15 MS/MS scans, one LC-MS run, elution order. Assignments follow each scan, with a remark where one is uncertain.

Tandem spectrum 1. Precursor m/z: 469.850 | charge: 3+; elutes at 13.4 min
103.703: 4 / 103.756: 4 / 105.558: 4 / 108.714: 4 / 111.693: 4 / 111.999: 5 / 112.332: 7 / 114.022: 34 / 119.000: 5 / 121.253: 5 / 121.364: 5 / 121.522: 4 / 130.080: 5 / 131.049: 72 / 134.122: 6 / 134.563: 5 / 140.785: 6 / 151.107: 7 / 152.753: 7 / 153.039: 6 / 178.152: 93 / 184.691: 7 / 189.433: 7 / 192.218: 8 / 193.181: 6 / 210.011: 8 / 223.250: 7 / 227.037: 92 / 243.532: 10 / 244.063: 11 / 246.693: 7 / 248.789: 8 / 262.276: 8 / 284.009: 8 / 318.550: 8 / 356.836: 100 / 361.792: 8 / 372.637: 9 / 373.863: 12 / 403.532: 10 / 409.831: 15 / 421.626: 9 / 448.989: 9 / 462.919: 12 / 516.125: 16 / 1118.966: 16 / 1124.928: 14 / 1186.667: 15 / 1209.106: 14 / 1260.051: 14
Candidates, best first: unidentified

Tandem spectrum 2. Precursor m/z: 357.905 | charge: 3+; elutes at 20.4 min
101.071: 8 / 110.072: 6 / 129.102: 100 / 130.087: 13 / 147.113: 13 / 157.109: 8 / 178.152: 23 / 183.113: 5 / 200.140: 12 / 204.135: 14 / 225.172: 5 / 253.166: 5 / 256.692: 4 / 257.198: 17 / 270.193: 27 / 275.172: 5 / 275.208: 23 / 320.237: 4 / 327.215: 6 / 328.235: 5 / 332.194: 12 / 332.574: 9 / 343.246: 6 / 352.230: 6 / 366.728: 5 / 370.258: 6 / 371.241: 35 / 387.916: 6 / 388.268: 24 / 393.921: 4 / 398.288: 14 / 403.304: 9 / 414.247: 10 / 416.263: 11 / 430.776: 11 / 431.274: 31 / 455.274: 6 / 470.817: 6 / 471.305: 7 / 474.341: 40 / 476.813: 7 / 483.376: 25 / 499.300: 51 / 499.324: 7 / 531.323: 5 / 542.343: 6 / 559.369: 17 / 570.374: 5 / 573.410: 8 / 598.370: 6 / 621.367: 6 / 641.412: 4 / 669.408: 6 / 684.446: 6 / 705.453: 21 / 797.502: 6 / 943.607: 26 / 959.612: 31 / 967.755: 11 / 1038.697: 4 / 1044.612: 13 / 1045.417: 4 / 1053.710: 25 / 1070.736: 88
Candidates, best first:
1. RITQVAKKK | 99%
Monoisotopic mass: 1070.6924 Da
Organism: Homo sapiens
Fragment ions:
y1: 147.11
y2: 275.21
y3: 403.30
y4: 474.34
y5: 573.41
b2: 270.19
b3: 371.24
b4: 499.30
b5: 598.37
b6: 669.41
b7: 797.50
y1-H2O: 129.10
y1-NH3: 130.09
y2-H2O: 257.20
y6-NH3: 684.45
b2-NH3: 253.17
a3: 343.25
a4: 471.31
a5: 570.37
a6: 641.41
precursor-NH3^3+: 352.23
internal AKK: 328.24
imm. Q: 101.07

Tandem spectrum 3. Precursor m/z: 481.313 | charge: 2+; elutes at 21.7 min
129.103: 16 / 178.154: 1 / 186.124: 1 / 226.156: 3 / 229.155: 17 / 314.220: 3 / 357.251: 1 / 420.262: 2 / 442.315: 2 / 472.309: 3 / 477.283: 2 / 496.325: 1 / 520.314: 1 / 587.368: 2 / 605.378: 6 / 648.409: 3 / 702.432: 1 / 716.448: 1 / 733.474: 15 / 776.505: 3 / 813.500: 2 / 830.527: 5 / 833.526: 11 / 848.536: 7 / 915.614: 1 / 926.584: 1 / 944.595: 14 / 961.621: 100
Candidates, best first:
1. KGKKYKPL | 99%
Monoisotopic mass: 960.6120 Da
Organism: Homo sapiens
Fragment ions:
y2: 229.16
y3: 357.25
y4: 520.31
y5: 648.41
y6: 776.51
y7: 833.53
b2: 186.12
b3: 314.22
b4: 442.32
b5: 605.38
b6: 733.47
b7: 830.53
b5-H2O: 587.37
b6-NH3: 716.45
b7-NH3: 813.50
precursor-H2O^2+: 472.31
precursor: 961.62
internal KKY: 420.26
internal GKKY: 477.28

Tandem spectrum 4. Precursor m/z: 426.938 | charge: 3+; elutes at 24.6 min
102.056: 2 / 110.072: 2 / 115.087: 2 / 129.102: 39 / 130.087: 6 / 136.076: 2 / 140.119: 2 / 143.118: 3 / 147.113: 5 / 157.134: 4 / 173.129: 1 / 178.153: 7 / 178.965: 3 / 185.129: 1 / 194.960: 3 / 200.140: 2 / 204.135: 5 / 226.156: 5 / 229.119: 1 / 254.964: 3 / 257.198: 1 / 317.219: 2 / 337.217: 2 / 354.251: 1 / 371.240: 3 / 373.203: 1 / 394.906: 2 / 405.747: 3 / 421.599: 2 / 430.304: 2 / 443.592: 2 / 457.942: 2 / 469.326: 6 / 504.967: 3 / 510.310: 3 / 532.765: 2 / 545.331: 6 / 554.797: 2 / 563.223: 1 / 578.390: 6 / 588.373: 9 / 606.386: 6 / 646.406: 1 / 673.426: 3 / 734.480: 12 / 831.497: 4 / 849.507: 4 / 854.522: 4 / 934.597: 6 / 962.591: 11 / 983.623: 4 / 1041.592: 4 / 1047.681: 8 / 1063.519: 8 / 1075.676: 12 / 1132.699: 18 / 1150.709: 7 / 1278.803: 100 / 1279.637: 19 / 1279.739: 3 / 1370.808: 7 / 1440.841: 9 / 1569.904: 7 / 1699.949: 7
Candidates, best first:
1. ALRKHKDLLGK | 99%
Monoisotopic mass: 1277.7932 Da
Organism: Homo sapiens
Fragment ions:
y1: 147.11
y2: 204.14
y3: 317.22
y4: 430.30
y5: 545.33
y6: 673.43
y6^2+: 337.22
y7^2+: 405.75
b2: 185.13
b4: 469.33
b5: 606.39
b6: 734.48
b7: 849.51
b8: 962.59
b9: 1075.68
b10: 1132.70
y1-H2O: 129.10
y1-NH3: 130.09
b5-H2O: 588.37
b7-H2O: 831.50
a2: 157.13
a5: 578.39
a8: 934.60
a9: 1047.68
precursor: 1278.80
imm. H: 110.07

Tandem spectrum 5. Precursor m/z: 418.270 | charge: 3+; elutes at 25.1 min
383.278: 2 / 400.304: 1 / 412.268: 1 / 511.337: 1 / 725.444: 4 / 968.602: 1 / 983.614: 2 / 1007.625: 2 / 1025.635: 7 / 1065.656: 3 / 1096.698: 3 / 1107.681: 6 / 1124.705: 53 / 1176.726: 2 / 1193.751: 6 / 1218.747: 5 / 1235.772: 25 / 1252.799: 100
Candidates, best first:
1. RLLQPSRRVK | 90%
Monoisotopic mass: 1251.7888 Da
Organism: Homo sapiens
Fragment ions:
y8: 983.61
y9: 1096.70
b3: 383.28
b4: 511.34
b8: 1007.63
y6-NH3: 725.44
precursor-H2O^3+: 412.27
precursor: 1252.80

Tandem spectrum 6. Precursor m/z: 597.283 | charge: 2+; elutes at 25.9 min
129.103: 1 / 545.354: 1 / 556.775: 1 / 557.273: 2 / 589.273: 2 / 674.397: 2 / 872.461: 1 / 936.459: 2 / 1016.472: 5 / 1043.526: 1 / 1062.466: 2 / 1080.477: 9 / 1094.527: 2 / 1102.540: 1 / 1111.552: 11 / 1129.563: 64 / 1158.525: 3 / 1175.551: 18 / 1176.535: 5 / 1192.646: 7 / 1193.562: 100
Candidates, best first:
1. QEM(+15.99)DERRTI | 90%
Monoisotopic mass: 1192.5506 Da
Organism: Homo sapiens
Fragment ions:
y4: 545.35
y5: 674.40
y7: 936.46
b8: 1062.47
y7-CH4SO: 872.46
precursor: 1193.56

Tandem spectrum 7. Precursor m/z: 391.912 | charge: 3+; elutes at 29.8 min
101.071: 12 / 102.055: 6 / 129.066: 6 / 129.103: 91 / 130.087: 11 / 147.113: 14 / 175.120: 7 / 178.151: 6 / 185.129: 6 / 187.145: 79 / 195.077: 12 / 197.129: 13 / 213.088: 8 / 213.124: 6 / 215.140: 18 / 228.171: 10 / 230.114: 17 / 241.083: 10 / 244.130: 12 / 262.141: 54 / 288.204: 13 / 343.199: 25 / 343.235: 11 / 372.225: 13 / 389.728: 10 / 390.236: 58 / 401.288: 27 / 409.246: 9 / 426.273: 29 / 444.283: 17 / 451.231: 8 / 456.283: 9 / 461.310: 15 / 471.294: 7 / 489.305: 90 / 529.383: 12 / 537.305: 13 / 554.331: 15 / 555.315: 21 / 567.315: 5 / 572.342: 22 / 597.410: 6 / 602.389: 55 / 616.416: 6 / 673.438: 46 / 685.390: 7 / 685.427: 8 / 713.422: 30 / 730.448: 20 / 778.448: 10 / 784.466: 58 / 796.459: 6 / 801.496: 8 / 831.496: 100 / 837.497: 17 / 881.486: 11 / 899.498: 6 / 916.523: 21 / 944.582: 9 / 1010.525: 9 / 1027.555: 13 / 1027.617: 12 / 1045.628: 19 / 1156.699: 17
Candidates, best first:
1. KTITQIVKDK | 99%
Monoisotopic mass: 1172.7129 Da
Organism: Homo sapiens
Fragment ions:
y1: 147.11
y2: 262.14
y3: 390.24
y4: 489.31
y5: 602.39
y6: 730.45
y7: 831.50
y8: 944.58
y9: 1045.63
b3: 343.24
b4: 444.28
b5: 572.34
b6: 685.43
b9: 1027.62
y1-H2O: 129.10
y1-NH3: 130.09
y2-H2O: 244.13
y3-H2O: 372.23
y4-H2O: 471.29
y6-NH3: 713.42
b2-NH3: 213.12
b4-H2O: 426.27
b5-H2O: 554.33
b5-NH3: 555.32
internal TI-CO: 187.15
internal TI-H2O: 197.13
internal TI: 215.14
internal VK: 228.17
internal TQ: 230.11
internal ITQ: 343.20
internal ITQI: 456.28
imm. Q: 101.07

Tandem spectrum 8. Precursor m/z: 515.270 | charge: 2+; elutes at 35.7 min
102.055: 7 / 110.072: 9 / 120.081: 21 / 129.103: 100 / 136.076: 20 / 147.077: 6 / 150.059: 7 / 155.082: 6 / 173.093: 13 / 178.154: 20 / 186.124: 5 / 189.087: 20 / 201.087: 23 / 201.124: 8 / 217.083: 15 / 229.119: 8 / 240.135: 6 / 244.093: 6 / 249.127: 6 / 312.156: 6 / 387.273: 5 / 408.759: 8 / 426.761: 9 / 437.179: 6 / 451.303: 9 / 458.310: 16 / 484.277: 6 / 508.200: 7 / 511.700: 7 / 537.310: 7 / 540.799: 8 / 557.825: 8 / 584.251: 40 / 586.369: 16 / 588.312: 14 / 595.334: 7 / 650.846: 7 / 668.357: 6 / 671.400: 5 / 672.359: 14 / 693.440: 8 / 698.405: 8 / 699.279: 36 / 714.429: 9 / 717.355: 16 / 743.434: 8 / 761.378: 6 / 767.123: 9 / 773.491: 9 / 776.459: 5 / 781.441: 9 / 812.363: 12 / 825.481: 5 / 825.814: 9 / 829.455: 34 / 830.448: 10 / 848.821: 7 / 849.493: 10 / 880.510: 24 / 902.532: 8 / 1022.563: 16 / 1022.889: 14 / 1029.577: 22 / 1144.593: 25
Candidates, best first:
1. AEDQQARVL | 90%
Monoisotopic mass: 1028.5251 Da
Organism: Homo sapiens
Fragment ions:
y3: 387.27
y4: 458.31
y5: 586.37
y6: 714.43
y7: 829.46
b2: 201.09
a2: 173.09
imm. E: 102.06

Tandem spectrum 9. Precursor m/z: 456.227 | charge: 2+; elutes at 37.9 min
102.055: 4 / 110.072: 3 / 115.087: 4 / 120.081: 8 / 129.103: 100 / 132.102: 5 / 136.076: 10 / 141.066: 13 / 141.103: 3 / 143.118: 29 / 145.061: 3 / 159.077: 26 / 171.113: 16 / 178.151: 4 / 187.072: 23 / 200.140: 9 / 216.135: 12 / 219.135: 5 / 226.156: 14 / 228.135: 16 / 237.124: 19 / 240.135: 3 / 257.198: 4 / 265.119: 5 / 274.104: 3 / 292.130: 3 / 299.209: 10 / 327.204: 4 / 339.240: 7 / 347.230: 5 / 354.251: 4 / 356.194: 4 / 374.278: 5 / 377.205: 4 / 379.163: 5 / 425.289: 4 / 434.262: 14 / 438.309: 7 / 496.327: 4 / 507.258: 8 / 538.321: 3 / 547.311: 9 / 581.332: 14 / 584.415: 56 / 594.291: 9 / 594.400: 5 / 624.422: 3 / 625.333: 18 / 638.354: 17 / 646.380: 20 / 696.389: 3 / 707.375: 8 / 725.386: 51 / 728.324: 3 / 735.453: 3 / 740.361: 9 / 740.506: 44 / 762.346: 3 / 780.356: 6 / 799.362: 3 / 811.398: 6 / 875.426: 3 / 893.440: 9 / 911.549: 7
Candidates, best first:
1. GESGFSKSI | 99%
Monoisotopic mass: 910.4396 Da
Organism: Homo sapiens
Fragment ions:
y1: 132.10
y2: 219.14
y3: 347.23
y4: 434.26
y5: 581.33
y6: 638.35
y7: 725.39
b2: 187.07
b3: 274.10
b8: 780.36
y7-H2O: 707.38
b8-H2O: 762.35
a2: 159.08
internal SGF: 292.13
internal SGFS: 379.16
imm. E: 102.06
imm. F: 120.08

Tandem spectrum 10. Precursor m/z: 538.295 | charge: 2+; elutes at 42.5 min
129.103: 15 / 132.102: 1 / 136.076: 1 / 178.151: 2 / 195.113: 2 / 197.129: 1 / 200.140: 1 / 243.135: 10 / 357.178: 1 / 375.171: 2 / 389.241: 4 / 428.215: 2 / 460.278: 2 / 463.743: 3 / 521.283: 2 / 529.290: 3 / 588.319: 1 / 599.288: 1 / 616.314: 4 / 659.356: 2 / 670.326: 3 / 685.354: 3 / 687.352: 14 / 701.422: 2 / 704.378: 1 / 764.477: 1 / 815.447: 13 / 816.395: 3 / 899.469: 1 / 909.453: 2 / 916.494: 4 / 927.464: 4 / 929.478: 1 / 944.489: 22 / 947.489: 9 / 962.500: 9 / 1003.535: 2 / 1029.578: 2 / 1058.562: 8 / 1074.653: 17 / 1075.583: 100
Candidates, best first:
1. KMDQLAKEL | 99%
Monoisotopic mass: 1074.5743 Da
Organism: Homo sapiens
Fragment ions:
y1: 132.10
y3: 389.24
y4: 460.28
y6: 701.42
y8: 947.49
b3: 375.17
b5: 616.31
b6: 687.35
b7: 815.45
b8: 944.49
y2-H2O: 243.14
y8-H2O: 929.48
b5-NH3: 599.29
b6-NH3: 670.33
b8-NH3: 927.46
b8-H2O^2+: 463.74
a5: 588.32
a6: 659.36
a8: 916.49
precursor-H2O^2+: 529.29
precursor: 1075.58
internal DQL: 357.18
internal DQLA: 428.22

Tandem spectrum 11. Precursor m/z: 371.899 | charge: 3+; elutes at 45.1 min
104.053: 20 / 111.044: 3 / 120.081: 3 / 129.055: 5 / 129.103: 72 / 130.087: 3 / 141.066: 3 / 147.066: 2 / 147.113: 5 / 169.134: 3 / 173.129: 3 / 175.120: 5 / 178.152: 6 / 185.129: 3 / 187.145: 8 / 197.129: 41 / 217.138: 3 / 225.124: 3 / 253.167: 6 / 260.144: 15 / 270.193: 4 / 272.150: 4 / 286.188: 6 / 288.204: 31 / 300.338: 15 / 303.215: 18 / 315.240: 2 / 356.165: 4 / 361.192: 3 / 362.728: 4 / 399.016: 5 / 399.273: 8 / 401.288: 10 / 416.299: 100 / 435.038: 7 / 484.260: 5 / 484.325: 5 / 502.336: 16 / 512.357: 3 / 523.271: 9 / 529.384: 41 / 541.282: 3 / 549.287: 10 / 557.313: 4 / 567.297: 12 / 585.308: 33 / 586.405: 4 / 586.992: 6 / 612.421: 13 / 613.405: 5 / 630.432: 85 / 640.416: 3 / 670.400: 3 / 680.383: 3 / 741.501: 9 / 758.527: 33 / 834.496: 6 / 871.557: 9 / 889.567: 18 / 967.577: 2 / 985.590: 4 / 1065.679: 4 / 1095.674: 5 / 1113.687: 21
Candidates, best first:
1. (-17.03)-QLMKTIIRK | 99%
Monoisotopic mass: 1112.6740 Da
Organism: Homo sapiens
Fragment ions:
y1: 147.11
y2: 303.22
y3: 416.30
y4: 529.38
y5: 630.43
y6: 758.53
y7: 889.57
b2: 225.12
b3: 356.17
b4: 484.26
b5: 585.31
b8: 967.58
y1-H2O: 129.10
y1-NH3: 130.09
y2-NH3: 286.19
y3-NH3: 399.27
y4-NH3: 512.36
y5-H2O: 612.42
y5-NH3: 613.41
y6-NH3: 741.50
y7-H2O: 871.56
b5-H2O: 567.30
b6-H2O: 680.38
a2: 197.13
a5: 557.31
precursor: 1113.69
internal MK: 260.14
internal IR: 270.19
internal MKT: 361.19
internal TIIR: 484.33
imm. M: 104.05

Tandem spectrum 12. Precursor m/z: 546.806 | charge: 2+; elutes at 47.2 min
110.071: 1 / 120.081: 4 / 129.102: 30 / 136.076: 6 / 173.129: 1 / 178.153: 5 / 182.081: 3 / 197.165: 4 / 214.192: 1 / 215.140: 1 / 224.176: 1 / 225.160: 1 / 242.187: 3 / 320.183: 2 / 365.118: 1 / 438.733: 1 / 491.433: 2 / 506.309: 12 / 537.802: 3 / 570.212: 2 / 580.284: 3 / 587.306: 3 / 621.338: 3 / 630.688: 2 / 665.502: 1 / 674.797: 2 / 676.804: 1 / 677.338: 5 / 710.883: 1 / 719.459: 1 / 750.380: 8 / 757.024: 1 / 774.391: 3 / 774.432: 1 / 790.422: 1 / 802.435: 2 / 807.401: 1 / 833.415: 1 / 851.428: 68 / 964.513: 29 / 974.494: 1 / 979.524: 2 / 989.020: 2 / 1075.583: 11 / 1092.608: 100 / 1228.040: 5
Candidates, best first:
1. KITEDFRAL | 99%
Monoisotopic mass: 1091.5975 Da
Organism: Homo sapiens
Fragment ions:
y4: 506.31
y5: 621.34
y6: 750.38
y7: 851.43
y8: 964.51
b2: 242.19
b5: 587.31
y7-H2O: 833.42
b2-H2O: 224.18
b2-NH3: 225.16
a2: 214.19
precursor-H2O^2+: 537.80
precursor: 1092.61
internal IT: 215.14
imm. F: 120.08

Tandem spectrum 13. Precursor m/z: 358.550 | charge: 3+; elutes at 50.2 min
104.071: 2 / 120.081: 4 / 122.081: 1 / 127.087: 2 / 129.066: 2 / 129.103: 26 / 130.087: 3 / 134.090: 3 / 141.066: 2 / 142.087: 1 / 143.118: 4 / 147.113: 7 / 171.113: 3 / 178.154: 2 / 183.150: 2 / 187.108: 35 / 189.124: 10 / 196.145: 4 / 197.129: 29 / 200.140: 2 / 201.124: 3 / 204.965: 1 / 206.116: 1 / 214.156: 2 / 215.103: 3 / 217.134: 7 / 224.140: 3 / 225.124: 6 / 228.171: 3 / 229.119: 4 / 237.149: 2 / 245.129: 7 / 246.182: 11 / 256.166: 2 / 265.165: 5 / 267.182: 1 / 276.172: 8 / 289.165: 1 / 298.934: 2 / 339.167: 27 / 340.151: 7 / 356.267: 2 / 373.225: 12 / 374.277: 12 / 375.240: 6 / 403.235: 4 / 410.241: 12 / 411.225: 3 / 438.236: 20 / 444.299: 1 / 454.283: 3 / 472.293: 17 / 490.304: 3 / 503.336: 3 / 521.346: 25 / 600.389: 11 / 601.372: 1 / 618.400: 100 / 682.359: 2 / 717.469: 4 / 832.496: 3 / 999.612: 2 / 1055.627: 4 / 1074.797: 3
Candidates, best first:
1. QLDVPFKVK | 99%
Monoisotopic mass: 1072.6281 Da
Organism: Homo sapiens
Fragment ions:
y1: 147.11
y2: 246.18
y3: 374.28
y4: 521.35
y5: 618.40
y6: 717.47
y7: 832.50
y1-H2O: 129.10
y1-NH3: 130.09
y2-H2O: 228.17
y3-H2O: 356.27
y4-H2O: 503.34
y5-NH3: 601.37
b2-H2O: 224.14
b2-NH3: 225.12
b3-H2O: 339.17
b3-NH3: 340.15
b4-H2O: 438.24
b6-H2O: 682.36
a2: 214.16
internal DV-CO: 187.11
internal VP: 197.13
internal LD-CO: 201.12
internal DV: 215.10
internal PF-CO: 217.13
internal LD: 229.12
internal PF: 245.13
internal FK: 276.17
internal PFK: 373.23
internal FKV: 375.24
internal VPFK: 472.29
imm. F: 120.08

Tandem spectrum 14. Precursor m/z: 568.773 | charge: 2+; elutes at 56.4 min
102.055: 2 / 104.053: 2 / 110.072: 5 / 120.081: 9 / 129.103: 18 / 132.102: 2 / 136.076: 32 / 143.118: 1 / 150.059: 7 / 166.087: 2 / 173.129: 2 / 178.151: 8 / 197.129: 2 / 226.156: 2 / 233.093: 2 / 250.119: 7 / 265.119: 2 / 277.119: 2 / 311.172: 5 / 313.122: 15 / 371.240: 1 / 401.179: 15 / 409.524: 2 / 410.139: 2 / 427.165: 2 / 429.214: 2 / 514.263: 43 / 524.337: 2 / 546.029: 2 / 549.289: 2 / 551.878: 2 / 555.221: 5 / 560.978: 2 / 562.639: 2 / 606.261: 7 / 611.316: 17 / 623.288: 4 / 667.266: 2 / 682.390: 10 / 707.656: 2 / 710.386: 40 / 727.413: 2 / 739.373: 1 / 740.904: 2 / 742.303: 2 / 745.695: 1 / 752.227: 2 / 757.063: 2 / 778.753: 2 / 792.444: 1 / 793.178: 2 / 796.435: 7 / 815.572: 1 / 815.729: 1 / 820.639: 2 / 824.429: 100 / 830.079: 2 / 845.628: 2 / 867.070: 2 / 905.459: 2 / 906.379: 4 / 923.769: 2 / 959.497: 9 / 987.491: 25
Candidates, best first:
1. REDIPVNYM | 99%
Monoisotopic mass: 1135.5332 Da
Organism: Homo sapiens
Fragment ions:
y1: 150.06
y2: 313.12
y3: 427.17
y5: 623.29
b3: 401.18
b4: 514.26
b5: 611.32
b6: 710.39
b7: 824.43
b8: 987.49
y3-NH3: 410.14
y5-NH3: 606.26
a6: 682.39
a7: 796.44
a8: 959.50
internal PV: 197.13
internal PVN: 311.17
imm. E: 102.06
imm. M: 104.05
imm. Y: 136.08

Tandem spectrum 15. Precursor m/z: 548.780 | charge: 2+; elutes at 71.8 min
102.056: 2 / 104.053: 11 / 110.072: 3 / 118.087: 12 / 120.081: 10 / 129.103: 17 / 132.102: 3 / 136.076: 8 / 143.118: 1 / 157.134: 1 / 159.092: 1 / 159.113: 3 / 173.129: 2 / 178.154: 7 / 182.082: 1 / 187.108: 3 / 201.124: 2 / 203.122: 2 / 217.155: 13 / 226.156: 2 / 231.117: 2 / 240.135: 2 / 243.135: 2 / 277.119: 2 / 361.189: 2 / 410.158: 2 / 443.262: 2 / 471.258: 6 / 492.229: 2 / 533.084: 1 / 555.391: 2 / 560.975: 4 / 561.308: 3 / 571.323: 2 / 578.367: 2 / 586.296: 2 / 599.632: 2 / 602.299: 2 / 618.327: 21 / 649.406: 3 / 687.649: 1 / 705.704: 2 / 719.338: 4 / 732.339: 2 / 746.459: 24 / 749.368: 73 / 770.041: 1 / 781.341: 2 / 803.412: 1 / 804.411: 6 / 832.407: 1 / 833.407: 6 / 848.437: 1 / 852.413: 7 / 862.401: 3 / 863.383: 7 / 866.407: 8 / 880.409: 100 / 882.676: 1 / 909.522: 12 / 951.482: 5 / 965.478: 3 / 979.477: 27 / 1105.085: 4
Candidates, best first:
1. KENVFMMVV | 99%
Monoisotopic mass: 1095.5457 Da
Organism: Homo sapiens
Fragment ions:
y1: 118.09
y2: 217.16
b4: 471.26
b5: 618.33
b6: 749.37
b7: 880.41
b8: 979.48
b2-H2O: 240.14
b6-NH3: 732.34
b7-H2O: 862.40
b7-NH3: 863.38
a4: 443.26
a7: 852.41
a8: 951.48
internal MV-CO: 203.12
internal MV: 231.12
internal NVF: 361.19
internal FMM: 410.16
internal NVFM: 492.23
imm. E: 102.06
imm. M: 104.05
imm. F: 120.08

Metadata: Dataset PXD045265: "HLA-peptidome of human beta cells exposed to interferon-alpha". The sample was obtained from Homo sapiens. Immunopeptidomics of the human ECN90 beta-cell line, resting or exposed to interferon-alpha, to see how the cytokine changes the HLA class I peptide repertoire. Only interferon-alpha-treated runs are present in this subset, with biological replicates split into odd and even HPLC fractions. Experimental condition: strain: ECN90 beta-cell line; material: pancreatic beta cells; treatment: interferon-alpha; fraction: even HPLC fractions pool. Take into account that no protease digestion was applied to these peptides. Run on Q Exactive HF.